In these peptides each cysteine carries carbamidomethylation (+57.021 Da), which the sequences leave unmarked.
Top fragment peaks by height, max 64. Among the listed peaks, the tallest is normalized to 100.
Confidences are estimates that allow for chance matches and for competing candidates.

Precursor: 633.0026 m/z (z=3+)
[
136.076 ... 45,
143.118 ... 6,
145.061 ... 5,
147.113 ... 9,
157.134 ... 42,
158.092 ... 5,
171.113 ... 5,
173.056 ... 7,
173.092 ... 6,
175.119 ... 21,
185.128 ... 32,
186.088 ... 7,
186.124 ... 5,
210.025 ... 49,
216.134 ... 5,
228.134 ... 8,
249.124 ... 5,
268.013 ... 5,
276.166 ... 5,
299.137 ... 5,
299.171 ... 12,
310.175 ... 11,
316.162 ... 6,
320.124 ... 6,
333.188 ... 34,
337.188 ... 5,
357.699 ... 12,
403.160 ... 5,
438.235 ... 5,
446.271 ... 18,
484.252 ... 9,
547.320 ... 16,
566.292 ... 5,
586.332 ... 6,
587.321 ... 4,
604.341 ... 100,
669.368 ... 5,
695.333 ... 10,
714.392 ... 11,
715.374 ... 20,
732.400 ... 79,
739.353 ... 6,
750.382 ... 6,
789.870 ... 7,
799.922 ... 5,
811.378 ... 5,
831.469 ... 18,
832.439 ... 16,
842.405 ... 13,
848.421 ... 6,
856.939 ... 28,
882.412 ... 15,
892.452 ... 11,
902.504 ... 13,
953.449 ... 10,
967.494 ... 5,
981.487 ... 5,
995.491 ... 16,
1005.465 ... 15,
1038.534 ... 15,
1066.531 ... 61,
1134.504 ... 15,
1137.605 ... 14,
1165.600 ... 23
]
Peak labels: 175.119: y1 +R | 276.166: y2 +T | 333.188: y3 +G | 446.271: y4 +L | 547.320: y5 +T | 604.341: y6 +G | 732.400: y7 +Q | 831.469: y8 +V | 902.504: y9 +A | 750.382: y13^2+ | 799.922: y14^2+ +V | 856.939: y15^2+ +N | 892.452: y16^2+ +A | 185.128: b2 +LA | 299.171: b3 +N | 669.368: b6 +VDR | 995.491: b8 +YY | 1066.531: b9 +A | 1165.600: b10 +V | 158.092: y1-NH3 | 316.162: y3-NH3 | 586.332: y6-H2O | 714.392: y7-H2O | 715.374: y7-NH3 | 357.699: y7-H2O^2+ | 848.421: y15-NH3^2+ | 157.134: a2 | 967.494: a8 | 1038.534: a9 | 1137.605: a10 | 143.118: int(AV-CO) | 171.113: int(AV) | 186.088: int(AN) | 228.134: int(VQ) | 136.076: immonium Y
Peptide candidates:
#1 LANVDRYYAVQGTLGTR, 99%
Monoisotopic mass: 1895.9854 Da
Matched intensity: 73%
Backbone bonds with an ion: 14 of 16
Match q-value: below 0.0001
Protein match: Uncharacterized protein (LtaPh_0704600, A0A640K9I7)
Position in protein: 89-105
Species: Leishmania tarentolae
Measured neutral mass: 1895.986 Da
Probably mixed in: DGFTAGSKEYFEQQYK, charge 3, m/z 633.29; its peaks: 147.113: y1 | 173.056: b2 | 310.175: y2 | 320.124: b3 | 438.235: y3 | 566.292: y4 | 695.333: y5 | 842.405: y6 | 1005.465: y7 | 1134.504: y8

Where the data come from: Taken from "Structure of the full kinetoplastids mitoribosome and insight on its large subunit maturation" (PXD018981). Organisms in this study: Leishmania tarentolae and Trypanosoma cruzi cruzi. Proteins were digested with trypsin. The instrument in this experiment was Q Exactive.